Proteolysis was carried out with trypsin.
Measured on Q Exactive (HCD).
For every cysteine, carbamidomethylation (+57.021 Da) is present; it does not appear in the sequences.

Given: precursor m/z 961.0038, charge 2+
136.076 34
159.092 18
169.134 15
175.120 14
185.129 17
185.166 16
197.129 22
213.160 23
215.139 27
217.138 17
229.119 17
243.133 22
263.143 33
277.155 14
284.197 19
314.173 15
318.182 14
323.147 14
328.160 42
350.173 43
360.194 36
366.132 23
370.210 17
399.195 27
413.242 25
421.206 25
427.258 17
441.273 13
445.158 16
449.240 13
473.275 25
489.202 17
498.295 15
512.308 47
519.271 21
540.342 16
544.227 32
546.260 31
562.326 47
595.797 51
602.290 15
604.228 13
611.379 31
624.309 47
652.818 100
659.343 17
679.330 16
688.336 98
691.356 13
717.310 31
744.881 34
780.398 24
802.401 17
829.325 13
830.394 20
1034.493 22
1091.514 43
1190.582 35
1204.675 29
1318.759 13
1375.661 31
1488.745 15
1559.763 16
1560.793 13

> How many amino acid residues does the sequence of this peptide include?
The peptide has 20 residues.

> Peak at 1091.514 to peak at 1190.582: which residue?
It works out to 99.068, which fits valine (V) (residue mass 99.068).

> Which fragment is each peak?
  263.14 y2+ +LM
  323.15 b3+ +HGQ
  519.27 b5+ +PV
  691.36 b7+ +TA
  1034.49 b10+ +DDL
  1091.51 b11+ +G
  546.26 b11++
  1190.58 b12+ +V
  595.80 b12++
  624.31 b13++ +G
  652.82 b14++ +G
  1375.66 b15+ +A
  688.34 b15++
  1488.75 b16+ +L
  744.88 b16++
  780.40 b17++ +A
  679.33 b15-H2O++
  284.20 LAV internal

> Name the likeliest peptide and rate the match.
HGQPVTADDLGVGGALAVLM
How sure: 99%
Competing matches: none